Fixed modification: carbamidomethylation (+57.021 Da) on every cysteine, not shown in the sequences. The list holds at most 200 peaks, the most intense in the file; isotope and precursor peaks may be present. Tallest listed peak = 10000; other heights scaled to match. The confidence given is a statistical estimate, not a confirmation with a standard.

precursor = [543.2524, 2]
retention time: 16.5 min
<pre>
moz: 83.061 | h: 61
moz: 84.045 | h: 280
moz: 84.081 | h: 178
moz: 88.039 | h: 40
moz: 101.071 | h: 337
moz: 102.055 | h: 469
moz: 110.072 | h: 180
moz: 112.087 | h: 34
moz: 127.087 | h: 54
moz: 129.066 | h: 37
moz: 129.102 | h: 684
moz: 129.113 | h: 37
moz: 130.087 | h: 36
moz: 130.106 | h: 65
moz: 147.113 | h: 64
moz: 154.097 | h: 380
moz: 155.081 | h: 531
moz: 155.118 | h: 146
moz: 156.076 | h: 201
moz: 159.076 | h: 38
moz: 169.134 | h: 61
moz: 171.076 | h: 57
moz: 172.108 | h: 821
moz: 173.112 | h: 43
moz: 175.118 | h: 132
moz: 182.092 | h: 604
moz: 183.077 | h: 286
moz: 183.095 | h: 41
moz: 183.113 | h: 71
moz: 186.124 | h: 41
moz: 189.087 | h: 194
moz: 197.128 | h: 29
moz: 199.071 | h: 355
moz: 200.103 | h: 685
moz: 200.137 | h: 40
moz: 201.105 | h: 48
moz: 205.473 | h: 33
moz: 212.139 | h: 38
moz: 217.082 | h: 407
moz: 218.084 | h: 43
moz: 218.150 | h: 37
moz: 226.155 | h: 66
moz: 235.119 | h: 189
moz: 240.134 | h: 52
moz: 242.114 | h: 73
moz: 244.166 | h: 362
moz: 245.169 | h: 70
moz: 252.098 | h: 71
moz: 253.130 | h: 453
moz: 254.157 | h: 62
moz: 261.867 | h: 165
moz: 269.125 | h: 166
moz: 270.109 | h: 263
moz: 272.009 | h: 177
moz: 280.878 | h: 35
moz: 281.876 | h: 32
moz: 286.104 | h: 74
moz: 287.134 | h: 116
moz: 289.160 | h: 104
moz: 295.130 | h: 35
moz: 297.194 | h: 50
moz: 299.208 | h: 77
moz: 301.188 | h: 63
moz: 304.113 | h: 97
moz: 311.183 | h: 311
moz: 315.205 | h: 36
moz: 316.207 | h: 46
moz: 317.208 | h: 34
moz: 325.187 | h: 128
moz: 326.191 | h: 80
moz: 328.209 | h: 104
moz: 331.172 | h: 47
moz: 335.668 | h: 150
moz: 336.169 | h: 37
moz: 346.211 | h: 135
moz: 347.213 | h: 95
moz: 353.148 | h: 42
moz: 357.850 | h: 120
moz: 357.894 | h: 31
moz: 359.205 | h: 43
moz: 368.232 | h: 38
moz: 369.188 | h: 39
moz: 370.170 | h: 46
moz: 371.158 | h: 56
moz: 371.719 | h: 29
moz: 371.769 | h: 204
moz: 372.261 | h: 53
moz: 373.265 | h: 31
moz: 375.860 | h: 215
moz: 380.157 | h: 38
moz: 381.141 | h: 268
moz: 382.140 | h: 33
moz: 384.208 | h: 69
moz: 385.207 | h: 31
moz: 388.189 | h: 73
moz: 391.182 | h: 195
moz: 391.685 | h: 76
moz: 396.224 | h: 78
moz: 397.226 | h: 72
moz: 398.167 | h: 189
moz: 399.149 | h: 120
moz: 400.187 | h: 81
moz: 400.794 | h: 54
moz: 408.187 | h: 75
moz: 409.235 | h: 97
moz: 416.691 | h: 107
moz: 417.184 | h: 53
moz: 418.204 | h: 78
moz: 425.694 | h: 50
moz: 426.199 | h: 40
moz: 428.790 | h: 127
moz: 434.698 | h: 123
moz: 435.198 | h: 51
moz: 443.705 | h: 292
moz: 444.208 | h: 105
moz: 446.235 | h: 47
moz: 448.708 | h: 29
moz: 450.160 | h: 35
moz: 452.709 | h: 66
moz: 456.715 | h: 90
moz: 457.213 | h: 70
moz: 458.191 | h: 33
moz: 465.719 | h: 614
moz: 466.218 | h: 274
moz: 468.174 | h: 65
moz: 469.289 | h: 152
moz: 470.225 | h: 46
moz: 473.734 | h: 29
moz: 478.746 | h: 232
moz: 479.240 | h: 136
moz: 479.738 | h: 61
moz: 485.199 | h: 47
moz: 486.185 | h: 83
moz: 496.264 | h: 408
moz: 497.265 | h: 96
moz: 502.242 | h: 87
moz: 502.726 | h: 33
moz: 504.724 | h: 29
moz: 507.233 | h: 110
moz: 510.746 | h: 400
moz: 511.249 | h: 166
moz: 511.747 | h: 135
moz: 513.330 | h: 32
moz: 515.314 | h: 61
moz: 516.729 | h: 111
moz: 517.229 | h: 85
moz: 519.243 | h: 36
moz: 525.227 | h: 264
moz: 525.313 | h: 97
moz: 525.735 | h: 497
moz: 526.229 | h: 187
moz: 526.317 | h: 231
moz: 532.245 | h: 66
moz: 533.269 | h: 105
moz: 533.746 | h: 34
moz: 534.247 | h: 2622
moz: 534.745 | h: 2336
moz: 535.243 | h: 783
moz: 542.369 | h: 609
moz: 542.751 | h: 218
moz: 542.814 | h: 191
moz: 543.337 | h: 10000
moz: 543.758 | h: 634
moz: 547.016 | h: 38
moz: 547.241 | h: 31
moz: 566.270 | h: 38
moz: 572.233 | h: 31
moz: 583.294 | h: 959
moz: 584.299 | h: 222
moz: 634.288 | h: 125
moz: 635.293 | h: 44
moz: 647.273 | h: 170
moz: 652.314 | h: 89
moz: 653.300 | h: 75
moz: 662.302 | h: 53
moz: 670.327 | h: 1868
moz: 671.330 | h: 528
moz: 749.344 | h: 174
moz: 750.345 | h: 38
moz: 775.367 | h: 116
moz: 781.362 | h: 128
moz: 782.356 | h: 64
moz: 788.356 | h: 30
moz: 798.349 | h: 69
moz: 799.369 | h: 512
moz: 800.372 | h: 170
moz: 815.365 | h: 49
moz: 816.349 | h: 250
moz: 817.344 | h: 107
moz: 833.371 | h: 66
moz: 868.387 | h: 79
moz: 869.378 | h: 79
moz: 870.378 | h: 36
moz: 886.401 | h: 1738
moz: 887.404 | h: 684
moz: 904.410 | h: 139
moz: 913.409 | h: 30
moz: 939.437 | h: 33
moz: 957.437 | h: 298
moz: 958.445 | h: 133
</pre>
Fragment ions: y(1) +H 156.08; y(2) +P 253.13; y(3) +R 409.24; y(4) +S 496.26; y(5) +S 583.29; y(6) +S 670.33; y(6)^2 335.67; y(7) +E 799.37; y(7)^2 400.19; y(8) +S 886.40; y(8)^2 443.71; y(9) +A 957.44; b(2) +QA 200.10; b(3) +S 287.13; b(8) 833.37; b(8)^2 417.18; b(9)^2 +P 465.72; y(2)-H2O 235.12; y(4)-NH3 479.24; y(5)-NH3 566.27; y(6)-H2O 652.31; y(6)-NH3 653.30; y(7)-H2O 781.36; y(7)-H2O^2 391.18; y(8)-H2O 868.39; y(8)-NH3 869.38; y(8)-H2O^2 434.70; y(9)-H2O 939.44; b(2)-H2O 182.09; b(2)-NH3 183.08; b(3)-H2O 269.13; b(3)-NH3 270.11; b(4)-H2O 398.17; b(4)-NH3 399.15; b(5)-H2O 485.20; b(5)-NH3 486.19; b(6)-H2O 572.23; b(8)-H2O 815.37; b(8)-NH3 816.35; b(8)-H2O^2 408.19; b(9)-NH3 913.41; b(9)-H2O^2 456.72; a(1) 101.07; a(2) 172.11; precursor-H2O^2 534.25; internal AS 159.08; internal SE-CO 189.09; internal SE-H2O 199.07; internal SE 217.08; internal SES-H2O 286.10; internal SES 304.11; internal SSR 331.17; internal SSSR 418.20; imm. E-H2O 84.05; imm. E 102.06; imm. H 110.07; imm. R-NH3 112.09; imm. R 129.11; a(2) M+1 173.11; b(2)-H2O M+1 183.10; b(2) M+1 201.11; internal SE M+1 218.08; y(6)^2 M+1 336.17; y(7)-H2O^2 M+1 391.69; y(8)-H2O^2 M+1 435.20; y(8)^2 M+1 444.21; b(9)-H2O^2 M+1 457.21; b(9)^2 M+1 466.22; y(4) M+1 497.27; precursor-H2O^2 M+1 534.75; precursor-H2O^2 M+2 535.24; y(5) M+1 584.30; y(6) M+1 671.33; y(7) M+1 800.37; y(8)-NH3 M+1 870.38; y(8) M+1 887.40; y(9) M+1 958.45
Best hit: QASESSSRPH
Posterior probability: 99%
Molecular formula: C42H68N16O18
Calculated mass: 1084.4897 Da
Explained intensity: 50%
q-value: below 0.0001
Protein: Uridine-cytidine kinase 2 (UCK2, Q9BZX2)
Residues: 252-261
Taxon: Homo sapiens

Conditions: Sample from Homo sapiens. Digestion protease: trypsin. Peptides were fragmented with HCD and the spectra were recorded on Q Exactive HF.